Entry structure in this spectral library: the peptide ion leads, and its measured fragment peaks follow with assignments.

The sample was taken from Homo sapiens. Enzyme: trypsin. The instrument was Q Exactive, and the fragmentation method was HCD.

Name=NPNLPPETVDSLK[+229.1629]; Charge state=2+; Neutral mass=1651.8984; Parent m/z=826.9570
Masse 1214.682, Int. 173 (y9)
Masse 1196.670, Int. 28 (y9-H2O)
Masse 1117.629, Int. 110 (y8)
Masse 1033.487, Int. 23
Masse 1020.576, Int. 35 (y7)
Masse 891.534, Int. 95 (y6)
Masse 814.376, Int. 79
Masse 790.486, Int. 62 (y5)
Masse 700.334, Int. 42
Masse 691.418, Int. 155 (y4)
Masse 639.298, Int. 70 (int. PPETVD)
Masse 607.845, Int. 267 (y9 2+)
Masse 576.391, Int. 308 (y3)
Masse 559.318, Int. 56 (y8 2+)
Masse 542.244, Int. 25 (int. PETVD)
Masse 496.275, Int. 25
Masse 489.359, Int. 75 (y2)
Masse 481.728, Int. 62
Masse 481.226, Int. 45
Masse 467.730, Int. 30
Masse 446.272, Int. 54 (y6 2+)
Masse 439.229, Int. 67 (b4)
Masse 425.202, Int. 35 (int. PPET)
Masse 422.202, Int. 77 (b4-NH3)
Masse 421.219, Int. 43 (b4-H2O)
Masse 411.234, Int. 55 (a4)
Masse 407.692, Int. 132
Masse 405.177, Int. 30
Masse 394.208, Int. 53
Masse 377.181, Int. 41
Masse 376.275, Int. 202 (y1)
Masse 350.671, Int. 42
Masse 336.673, Int. 36
Masse 328.150, Int. 43 (int. PET)
Masse 326.146, Int. 293 (b3)
Masse 325.187, Int. 75 (int. PNL)
Masse 325.150, Int. 51
Masse 324.155, Int. 61 (int. PPE)
Masse 310.139, Int. 23 (int. PET-H2O)
Masse 309.119, Int. 262 (b3-NH3)
Masse 308.135, Int. 100 (b3-H2O)
Masse 292.092, Int. 102
Masse 291.108, Int. 158
Masse 267.108, Int. 38
Masse 232.140, Int. 39
Masse 230.170, Int. 135 (whole tag)
Masse 229.118, Int. 26
Masse 228.134, Int. 32 (int. NL)
Masse 227.102, Int. 78 (int. PE)
Masse 212.103, Int. 999 (b2)
Masse 211.119, Int. 77
Masse 200.139, Int. 52 (int. NL-CO)
Masse 199.108, Int. 38 (int. PE-CO)
Masse 195.113, Int. 37 (int. PP)
Masse 195.076, Int. 259 (b2-NH3)
Masse 194.092, Int. 51 (b2-H2O)
Masse 184.108, Int. 63 (a2)
Masse 183.113, Int. 24
Masse 175.119, Int. 43
Masse 167.081, Int. 29
Masse 136.076, Int. 32
Masse 120.081, Int. 283
Masse 110.072, Int. 33
Masse 102.055, Int. 30 (imm(E))
END
P(correct): 99%

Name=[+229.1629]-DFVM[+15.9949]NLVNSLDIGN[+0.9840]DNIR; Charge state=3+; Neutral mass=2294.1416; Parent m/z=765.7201
Masse 1231.590, Int. 213 (y11)
Masse 1064.568, Int. 62 (b7)
Masse 965.489, Int. 109 (b6)
Masse 937.500, Int. 52 (a6)
Masse 917.432, Int. 263 (y8)
Masse 901.494, Int. 86 (b6-CH4SO)
Masse 852.412, Int. 685 (b5)
Masse 824.418, Int. 98 (a5)
Masse 820.441, Int. 81
Masse 812.382, Int. 56
Masse 802.404, Int. 473 (y7)
Masse 788.414, Int. 378 (b5-CH4SO)
Masse 744.069, Int. 96
Masse 738.370, Int. 468 (b4)
Masse 689.323, Int. 407 (y6)
Masse 674.367, Int. 64 (b4-CH4SO)
Masse 672.292, Int. 54 (y6-NH3)
Masse 657.373, Int. 69
Masse 632.298, Int. 79 (y5)
Masse 591.333, Int. 999 (b3)
Masse 590.330, Int. 70
Masse 576.356, Int. 60
Masse 517.273, Int. 523 (y4)
Masse 492.265, Int. 463 (b2)
Masse 483.250, Int. 107
Masse 464.269, Int. 174 (a2)
Masse 451.195, Int. 51
Masse 428.743, Int. 69
Masse 426.708, Int. 189
Masse 402.246, Int. 537 (y3)
Masse 394.711, Int. 356
Masse 385.218, Int. 53 (y3-NH3)
Masse 376.275, Int. 271
Masse 369.689, Int. 324
Masse 353.891, Int. 66
Masse 345.197, Int. 195 (b1)
Masse 343.253, Int. 77
Masse 316.149, Int. 62 (int. SLD)
Masse 291.601, Int. 52
Masse 288.202, Int. 68 (y2)
Masse 262.085, Int. 248 (int. M[+15.9949]N)
Masse 245.094, Int. 50
Masse 230.170, Int. 443 (whole tag)
Masse 217.133, Int. 63
Masse 217.064, Int. 52
Masse 214.118, Int. 72 (int. VN)
Masse 202.082, Int. 243 (int. NS)
Masse 201.124, Int. 107 (int. SL)
Masse 200.139, Int. 183
Masse 198.088, Int. 92
Masse 185.165, Int. 64
Masse 183.113, Int. 104 (int. SL-H2O)
Masse 175.119, Int. 517 (y1)
Masse 173.129, Int. 74 (int. SL-CO)
Masse 166.086, Int. 71
Masse 164.921, Int. 54
Masse 159.091, Int. 234
Masse 158.092, Int. 52 (y1-NH3)
Masse 155.118, Int. 71
Masse 136.076, Int. 268
Masse 123.941, Int. 62
Masse 120.081, Int. 315 (imm(F))
Masse 110.072, Int. 260
Masse 107.967, Int. 359
END
P(correct): 99%